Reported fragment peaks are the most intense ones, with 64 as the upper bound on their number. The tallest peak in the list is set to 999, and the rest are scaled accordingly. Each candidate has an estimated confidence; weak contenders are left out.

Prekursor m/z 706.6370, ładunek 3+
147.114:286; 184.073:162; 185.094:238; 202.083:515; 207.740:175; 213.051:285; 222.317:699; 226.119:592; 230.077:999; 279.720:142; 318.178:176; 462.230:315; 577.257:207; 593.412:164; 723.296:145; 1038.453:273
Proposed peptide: NDSGYKGDDKPSNYDGSGNK
Conf.: high, 90%
Modifications: none
Molecular formula: C86H128N26O37
Precursor error: -2.0 ppm
Intensity explained: 64%
Bonds covered: 6 of 19
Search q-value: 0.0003
Neutral mass: 2116.889 Da
Stretches of unproven order: N1-D2, S3-K10, P11-Y14, G16-S17, G18-N19
Fragment ions: y1 at 147.114, internal PS at 185.094, a2 at 202.083, b2-NH3 at 213.051, b2 at 230.077, y3 at 318.178, y5 at 462.230, y6 at 577.257, y7-NH3 at 723.296, y10 at 1038.453

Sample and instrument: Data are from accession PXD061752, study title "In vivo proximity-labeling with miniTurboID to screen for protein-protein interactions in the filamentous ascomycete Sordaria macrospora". organism=Sordaria macrospora. Experimental condition: material: mycelium, biotin affinity-enriched proteins; medium: Biomalt maize medium. The digesting enzyme was trypsin. Spectra were acquired on Q Exactive HF. Fragment peaks have been charge-reduced to 1+ wherever their charge could be determined.